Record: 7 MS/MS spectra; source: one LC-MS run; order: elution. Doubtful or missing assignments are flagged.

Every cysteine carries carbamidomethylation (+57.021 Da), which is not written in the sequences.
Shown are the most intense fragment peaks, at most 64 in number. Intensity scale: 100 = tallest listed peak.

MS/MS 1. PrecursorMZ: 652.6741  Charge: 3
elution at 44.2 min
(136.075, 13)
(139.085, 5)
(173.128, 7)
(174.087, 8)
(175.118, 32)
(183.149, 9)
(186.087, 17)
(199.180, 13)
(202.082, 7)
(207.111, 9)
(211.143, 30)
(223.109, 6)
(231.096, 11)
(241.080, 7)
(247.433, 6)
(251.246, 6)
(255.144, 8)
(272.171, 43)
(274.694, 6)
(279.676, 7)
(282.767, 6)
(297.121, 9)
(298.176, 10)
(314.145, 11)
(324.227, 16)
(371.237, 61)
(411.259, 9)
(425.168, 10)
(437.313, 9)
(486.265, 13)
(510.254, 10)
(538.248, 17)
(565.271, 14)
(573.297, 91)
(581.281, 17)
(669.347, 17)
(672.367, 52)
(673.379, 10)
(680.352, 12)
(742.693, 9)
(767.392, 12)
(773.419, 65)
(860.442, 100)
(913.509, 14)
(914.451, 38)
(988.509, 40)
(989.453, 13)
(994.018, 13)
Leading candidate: EESPLLIGQQSTVSDVPR at M+1 [good]
Protein: Fibronectin (FN1, P02751)
Taxon: Homo sapiens
Stretches of unproven order: E1-L6, I7-Q9
Assignments:
(136.075, 13) = ?
(139.085, 5) = ?
(173.128, 7) = ?
(174.087, 8) = ?
(175.118, 32) = y1
(183.149, 9) = int. PL-28
(186.087, 17) = int. GQ
(199.180, 13) = ?
(202.082, 7) = ?
(207.111, 9) = ?
(211.143, 30) = int. PL
(223.109, 6) = ?
(231.096, 11) = a2
(241.080, 7) = b2-18
(247.433, 6) = ?
(251.246, 6) = ?
(255.144, 8) = y2-17
(272.171, 43) = y2
(274.694, 6) = ?
(279.676, 7) = ?
(282.767, 6) = ?
(297.121, 9) = ?
(298.176, 10) = int. SPL
(314.145, 11) = int. GQQ
(324.227, 16) = int. PLL
(371.237, 61) = y3
(411.259, 9) = int. SPLL
(425.168, 10) = b4-18
(437.313, 9) = int. PLLI
(486.265, 13) = y4
(510.254, 10) = ?
(538.248, 17) = b5-18
(565.271, 14) = ?
(573.297, 91) = y5
(581.281, 17) = ?
(669.347, 17) = b6
(672.367, 52) = y6
(673.379, 10) = ?
(680.352, 12) = ?
(742.693, 9) = ?
(767.392, 12) = ?
(773.419, 65) = y7
(860.442, 100) = y8
(913.509, 14) = ?
(914.451, 38) = ?
(988.509, 40) = y9
(989.453, 13) = ?
(994.018, 13) = ?

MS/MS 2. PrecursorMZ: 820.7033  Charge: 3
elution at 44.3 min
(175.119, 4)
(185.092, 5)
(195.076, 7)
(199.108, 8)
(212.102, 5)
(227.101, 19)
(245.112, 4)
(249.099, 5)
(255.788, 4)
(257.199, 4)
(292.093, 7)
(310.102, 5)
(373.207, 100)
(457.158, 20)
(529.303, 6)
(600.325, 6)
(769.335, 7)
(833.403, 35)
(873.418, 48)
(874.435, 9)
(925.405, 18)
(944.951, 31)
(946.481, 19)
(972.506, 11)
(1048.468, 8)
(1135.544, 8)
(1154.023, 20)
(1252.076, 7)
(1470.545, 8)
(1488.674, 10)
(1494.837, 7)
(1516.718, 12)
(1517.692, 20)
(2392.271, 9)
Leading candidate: NPDEDPRGPWCYVSGEAGVPEK at M+1 [good]
Protein: Phosphoinositide-3-kinase-interacting protein 1 (PIK3IP1, Q96FE7)
Taxon: Homo sapiens
Stretches of unproven order: N1-P2, D3-D5, P6-C11, S14-E16, G18-V19, P20-K22
Assignments:
(175.119, 4) = ?
(185.092, 5) = ?
(195.076, 7) = b2-17
(199.108, 8) = int. PE-28
(212.102, 5) = b2
(227.101, 19) = int. PE
(245.112, 4) = ?
(249.099, 5) = ?
(255.788, 4) = ?
(257.199, 4) = ?
(292.093, 7) = ?
(310.102, 5) = b3-17
(373.207, 100) = y3
(457.158, 20) = int. PDED
(529.303, 6) = y5
(600.325, 6) = y6
(769.335, 7) = ?
(833.403, 35) = ?
(873.418, 48) = y9
(874.435, 9) = ?
(925.405, 18) = ?
(944.951, 31) = y17(2+)
(946.481, 19) = ?
(972.506, 11) = y10
(1048.468, 8) = ?
(1135.544, 8) = y11
(1154.023, 20) = ?
(1252.076, 7) = ?
(1470.545, 8) = b12-17
(1488.674, 10) = ?
(1494.837, 7) = ?
(1516.718, 12) = ?
(1517.692, 20) = ?
(2392.271, 9) = ?

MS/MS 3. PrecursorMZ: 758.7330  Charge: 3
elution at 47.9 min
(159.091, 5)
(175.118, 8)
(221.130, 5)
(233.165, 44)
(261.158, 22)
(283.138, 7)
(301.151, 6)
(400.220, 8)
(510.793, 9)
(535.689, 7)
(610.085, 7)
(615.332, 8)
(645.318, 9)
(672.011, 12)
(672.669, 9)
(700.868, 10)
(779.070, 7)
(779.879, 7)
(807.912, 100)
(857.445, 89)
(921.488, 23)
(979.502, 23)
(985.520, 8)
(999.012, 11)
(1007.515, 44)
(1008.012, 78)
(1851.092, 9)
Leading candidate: FLGDKVTSYGGELRFTVTQR [good]
Error: -1.4 ppm
Protein: Basement membrane-specific heparan sulfate proteoglycan core protein (HSPG2, P98160)
Taxon: Homo sapiens
Stretches of unproven order: F1-L2, G3-D4, T7-E12, L13-Q19
Assignments:
(159.091, 5) = ?
(175.118, 8) = y1
(221.130, 5) = ?
(233.165, 44) = a2
(261.158, 22) = b2
(283.138, 7) = ?
(301.151, 6) = int. GDK
(400.220, 8) = int. GDKV
(510.793, 9) = y8(2+)
(535.689, 7) = ?
(610.085, 7) = ?
(615.332, 8) = ?
(645.318, 9) = ?
(672.011, 12) = y18(3+)
(672.669, 9) = ?
(700.868, 10) = ?
(779.070, 7) = ?
(779.879, 7) = ?
(807.912, 100) = y14(2+)
(857.445, 89) = y15(2+)
(921.488, 23) = y16(2+)
(979.502, 23) = ?
(985.520, 8) = ?
(999.012, 11) = y18-17(2+)
(1007.515, 44) = y18(2+)
(1008.012, 78) = y18(2+) M+1
(1851.092, 9) = ?

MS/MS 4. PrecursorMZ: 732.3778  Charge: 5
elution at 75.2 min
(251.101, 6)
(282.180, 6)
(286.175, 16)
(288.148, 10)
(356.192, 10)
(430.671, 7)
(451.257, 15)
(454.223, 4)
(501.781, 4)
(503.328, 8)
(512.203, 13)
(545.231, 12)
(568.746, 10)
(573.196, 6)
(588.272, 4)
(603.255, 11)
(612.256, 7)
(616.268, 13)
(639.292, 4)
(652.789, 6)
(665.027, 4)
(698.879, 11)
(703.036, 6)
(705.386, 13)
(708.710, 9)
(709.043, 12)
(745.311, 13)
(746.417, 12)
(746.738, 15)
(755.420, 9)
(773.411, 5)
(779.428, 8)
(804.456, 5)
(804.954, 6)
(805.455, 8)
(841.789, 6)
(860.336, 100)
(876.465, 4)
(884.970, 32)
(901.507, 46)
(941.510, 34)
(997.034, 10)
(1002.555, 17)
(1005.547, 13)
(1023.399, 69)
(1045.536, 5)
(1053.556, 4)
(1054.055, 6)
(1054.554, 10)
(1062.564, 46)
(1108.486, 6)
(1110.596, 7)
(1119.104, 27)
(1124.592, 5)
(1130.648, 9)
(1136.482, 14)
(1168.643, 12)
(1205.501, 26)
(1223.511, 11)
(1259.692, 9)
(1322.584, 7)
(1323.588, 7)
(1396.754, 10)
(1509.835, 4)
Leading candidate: RMPCAEDYLSVVLNQLCVLHEKTPVSDRVTK [firm]
Error: +1.3 ppm
Protein: Albumin (ALB, P02768)
Taxon: Homo sapiens
Stretches of unproven order: R1-M2, P3-C4, S26-D27, R28-K31
Assignments:
(251.101, 6) = ?
(282.180, 6) = ?
(286.175, 16) = int. SVV
(288.148, 10) = b2
(356.192, 10) = int. LNQ
(430.671, 7) = b7(2+)
(451.257, 15) = y8(2+)
(454.223, 4) = ?
(501.781, 4) = y9(2+)
(503.328, 8) = y4
(512.203, 13) = b8(2+)
(545.231, 12) = b4
(568.746, 10) = b9(2+)
(573.196, 6) = int. PCAED
(588.272, 4) = a5
(603.255, 11) = b10-18(2+)
(612.256, 7) = b10(2+)
(616.268, 13) = b5
(639.292, 4) = ?
(652.789, 6) = b11-18(2+)
(665.027, 4) = ?
(698.879, 11) = y12(2+)
(703.036, 6) = ?
(705.386, 13) = y6
(708.710, 9) = y18(3+)
(709.043, 12) = y18(3+) M+1
(745.311, 13) = b6
(746.417, 12) = ?
(746.738, 15) = ?
(755.420, 9) = y13(2+)
(773.411, 5) = ?
(779.428, 8) = y20(3+)
(804.456, 5) = y7
(804.954, 6) = y14(2+)
(805.455, 8) = y14(2+) M+1
(841.789, 6) = ?
(860.336, 100) = b7
(876.465, 4) = y15-17(2+)
(884.970, 32) = y15(2+)
(901.507, 46) = y8
(941.510, 34) = y16(2+)
(997.034, 10) = y17-17(2+)
(1002.555, 17) = y9
(1005.547, 13) = y17(2+)
(1023.399, 69) = b8
(1045.536, 5) = ?
(1053.556, 4) = y18-18(2+)
(1054.055, 6) = y18-17(2+)
(1054.554, 10) = y18-17(2+) M+1
(1062.564, 46) = y18(2+)
(1108.486, 6) = a9
(1110.596, 7) = y19-17(2+)
(1119.104, 27) = y19(2+)
(1124.592, 5) = ?
(1130.648, 9) = y10
(1136.482, 14) = b9
(1168.643, 12) = y20(2+)
(1205.501, 26) = b10-18
(1223.511, 11) = b10
(1259.692, 9) = y11
(1322.584, 7) = b11
(1323.588, 7) = b11 M+1
(1396.754, 10) = y12
(1509.835, 4) = y13

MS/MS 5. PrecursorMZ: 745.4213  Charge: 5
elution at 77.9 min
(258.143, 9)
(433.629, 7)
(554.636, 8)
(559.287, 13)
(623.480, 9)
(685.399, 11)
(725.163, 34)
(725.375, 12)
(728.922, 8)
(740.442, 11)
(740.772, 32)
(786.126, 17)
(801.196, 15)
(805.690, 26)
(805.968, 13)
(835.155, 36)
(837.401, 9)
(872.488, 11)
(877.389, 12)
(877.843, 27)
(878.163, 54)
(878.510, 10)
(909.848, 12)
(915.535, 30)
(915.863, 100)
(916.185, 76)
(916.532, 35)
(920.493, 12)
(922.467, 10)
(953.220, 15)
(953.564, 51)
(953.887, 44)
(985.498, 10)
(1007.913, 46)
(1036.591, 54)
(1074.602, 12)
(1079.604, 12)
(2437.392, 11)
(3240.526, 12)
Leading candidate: TQSGLQSYLLQFHGLVRLVHQERTLAFPLTIR at M+1 [tentative]
Assignments:
(258.143, 9) = int. SGL
(433.629, 7) = ?
(554.636, 8) = ?
(559.287, 13) = ?
(623.480, 9) = ?
(685.399, 11) = ?
(725.163, 34) = ?
(725.375, 12) = ?
(728.922, 8) = ?
(740.442, 11) = y19(3+)
(740.772, 32) = y19(3+) M+1
(786.126, 17) = y20(3+)
(801.196, 15) = ?
(805.690, 26) = ?
(805.968, 13) = ?
(835.155, 36) = y21(3+)
(837.401, 9) = ?
(872.488, 11) = ?
(877.389, 12) = ?
(877.843, 27) = y22(3+)
(878.163, 54) = ?
(878.510, 10) = ?
(909.848, 12) = ?
(915.535, 30) = y23(3+)
(915.863, 100) = y23(3+) M+1
(916.185, 76) = ?
(916.532, 35) = ?
(920.493, 12) = ?
(922.467, 10) = ?
(953.220, 15) = y24(3+)
(953.564, 51) = ?
(953.887, 44) = ?
(985.498, 10) = ?
(1007.913, 46) = ?
(1036.591, 54) = y26(3+)
(1074.602, 12) = ?
(1079.604, 12) = ?
(2437.392, 11) = ?
(3240.526, 12) = ?

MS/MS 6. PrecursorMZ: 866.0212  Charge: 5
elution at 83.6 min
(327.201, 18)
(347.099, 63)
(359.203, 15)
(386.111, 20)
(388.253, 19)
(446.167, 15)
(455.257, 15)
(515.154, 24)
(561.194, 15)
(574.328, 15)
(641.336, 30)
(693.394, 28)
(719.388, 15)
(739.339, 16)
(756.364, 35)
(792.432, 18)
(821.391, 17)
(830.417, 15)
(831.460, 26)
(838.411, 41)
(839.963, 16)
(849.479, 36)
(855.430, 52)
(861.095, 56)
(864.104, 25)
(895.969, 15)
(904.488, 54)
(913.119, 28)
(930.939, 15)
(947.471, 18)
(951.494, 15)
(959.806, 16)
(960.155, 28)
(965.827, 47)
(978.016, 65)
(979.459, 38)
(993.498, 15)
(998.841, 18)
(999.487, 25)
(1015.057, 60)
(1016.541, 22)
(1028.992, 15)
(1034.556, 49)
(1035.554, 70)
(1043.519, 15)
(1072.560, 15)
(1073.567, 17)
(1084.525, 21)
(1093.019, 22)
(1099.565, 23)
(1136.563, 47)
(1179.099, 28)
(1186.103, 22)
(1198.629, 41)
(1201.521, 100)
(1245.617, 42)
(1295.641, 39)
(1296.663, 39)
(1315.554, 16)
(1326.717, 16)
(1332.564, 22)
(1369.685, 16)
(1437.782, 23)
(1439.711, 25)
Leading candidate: LLNNWDVCADMVGTFTDTEDPAKFKMKYWGVASFLQK [firm]
Error: +1.4 ppm
Protein: Retinol-binding protein 4 (RBP4, P02753)
Taxon: Homo sapiens
Stretches of unproven order: L1-N4, C8-D10, G13-T14, D17-E19, P21-M26, G30-V31, A32-F34, L35-K37
Assignments:
(327.201, 18) = ?
(347.099, 63) = int. CAD
(359.203, 15) = ?
(386.111, 20) = ?
(388.253, 19) = y3
(446.167, 15) = int. DVCA
(455.257, 15) = b4
(515.154, 24) = ?
(561.194, 15) = ?
(574.328, 15) = ?
(641.336, 30) = b5
(693.394, 28) = y6
(719.388, 15) = ?
(739.339, 16) = b6-17
(756.364, 35) = b6
(792.432, 18) = ?
(821.391, 17) = ?
(830.417, 15) = y21(3+)
(831.460, 26) = y8-18
(838.411, 41) = b7-17
(839.963, 16) = ?
(849.479, 36) = y8
(855.430, 52) = b7
(861.095, 56) = ?
(864.104, 25) = y22(3+)
(895.969, 15) = ?
(904.488, 54) = ?
(913.119, 28) = y23(3+)
(930.939, 15) = ?
(947.471, 18) = ?
(951.494, 15) = ?
(959.806, 16) = ?
(960.155, 28) = ?
(965.827, 47) = y25(3+)
(978.016, 65) = ?
(979.459, 38) = ?
(993.498, 15) = ?
(998.841, 18) = y26(3+)
(999.487, 25) = ?
(1015.057, 60) = y17(2+)
(1016.541, 22) = ?
(1028.992, 15) = ?
(1034.556, 49) = ?
(1035.554, 70) = y9
(1043.519, 15) = ?
(1072.560, 15) = y18(2+)
(1073.567, 17) = ?
(1084.525, 21) = ?
(1093.019, 22) = ?
(1099.565, 23) = ?
(1136.563, 47) = ?
(1179.099, 28) = y20-17(2+)
(1186.103, 22) = ?
(1198.629, 41) = y10
(1201.521, 100) = b10
(1245.617, 42) = ?
(1295.641, 39) = y22(2+)
(1296.663, 39) = ?
(1315.554, 16) = b11-17
(1326.717, 16) = y11
(1332.564, 22) = b11
(1369.685, 16) = ?
(1437.782, 23) = ?
(1439.711, 25) = y25-17(2+)

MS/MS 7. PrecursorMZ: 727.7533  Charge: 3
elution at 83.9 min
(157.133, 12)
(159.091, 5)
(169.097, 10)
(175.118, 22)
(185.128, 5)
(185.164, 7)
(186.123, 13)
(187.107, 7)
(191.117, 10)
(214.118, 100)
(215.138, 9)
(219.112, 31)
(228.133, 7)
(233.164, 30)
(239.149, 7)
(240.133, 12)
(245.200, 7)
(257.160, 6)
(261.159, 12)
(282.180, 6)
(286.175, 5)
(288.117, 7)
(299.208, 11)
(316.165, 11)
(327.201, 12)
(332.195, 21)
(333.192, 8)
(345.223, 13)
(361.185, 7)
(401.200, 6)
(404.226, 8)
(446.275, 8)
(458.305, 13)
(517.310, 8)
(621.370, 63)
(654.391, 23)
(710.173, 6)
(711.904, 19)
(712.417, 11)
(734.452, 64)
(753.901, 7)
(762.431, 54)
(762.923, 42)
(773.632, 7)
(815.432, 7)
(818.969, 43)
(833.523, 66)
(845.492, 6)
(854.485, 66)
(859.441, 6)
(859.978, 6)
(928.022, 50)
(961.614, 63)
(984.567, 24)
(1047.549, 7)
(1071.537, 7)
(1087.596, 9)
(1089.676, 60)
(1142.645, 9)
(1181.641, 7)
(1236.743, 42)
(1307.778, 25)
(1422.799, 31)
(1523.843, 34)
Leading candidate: GGVLFAITDAFQKVIYLGLR [firm]
Error: +1.1 ppm
Protein: Collagen alpha-1(XV) chain (COL15A1, P39059)
Taxon: Homo sapiens
Stretches of unproven order: G1-V3, G18-L19
Assignments:
(157.133, 12) = int. AI-28
(159.091, 5) = ?
(169.097, 10) = ?
(175.118, 22) = y1
(185.128, 5) = int. AI
(185.164, 7) = ?
(186.123, 13) = a3
(187.107, 7) = ?
(191.117, 10) = int. FA-28
(214.118, 100) = b3
(215.138, 9) = int. IT
(219.112, 31) = int. FA
(228.133, 7) = ?
(233.164, 30) = int. LF-28
(239.149, 7) = ?
(240.133, 12) = ?
(245.200, 7) = ?
(257.160, 6) = int. QK
(261.159, 12) = int. LF
(282.180, 6) = ?
(286.175, 5) = int. AIT
(288.117, 7) = int. TDA
(299.208, 11) = a4
(316.165, 11) = ?
(327.201, 12) = b4
(332.195, 21) = int. LFA
(333.192, 8) = ?
(345.223, 13) = y3
(361.185, 7) = ?
(401.200, 6) = int. AITD
(404.226, 8) = int. FQK
(446.275, 8) = ?
(458.305, 13) = y4
(517.310, 8) = ?
(621.370, 63) = y5
(654.391, 23) = y11(2+)
(710.173, 6) = ?
(711.904, 19) = y12(2+)
(712.417, 11) = ?
(734.452, 64) = y6
(753.901, 7) = ?
(762.431, 54) = y13(2+)
(762.923, 42) = ?
(773.632, 7) = ?
(815.432, 7) = ?
(818.969, 43) = y14(2+)
(833.523, 66) = y7
(845.492, 6) = y15-18(2+)
(854.485, 66) = y15(2+)
(859.441, 6) = ?
(859.978, 6) = ?
(928.022, 50) = y16(2+)
(961.614, 63) = y8
(984.567, 24) = y17(2+)
(1047.549, 7) = ?
(1071.537, 7) = ?
(1087.596, 9) = ?
(1089.676, 60) = y9
(1142.645, 9) = ?
(1181.641, 7) = ?
(1236.743, 42) = y10
(1307.778, 25) = y11
(1422.799, 31) = y12
(1523.843, 34) = y13

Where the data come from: The specimen is from Homo sapiens. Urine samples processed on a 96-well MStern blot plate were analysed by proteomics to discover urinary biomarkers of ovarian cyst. Sample details: material: urine; method: MStern blot, Q Exactive, 75 min gradient, DDA. Enzymatic digestion was performed using trypsin. Which fragmentation method? HCD.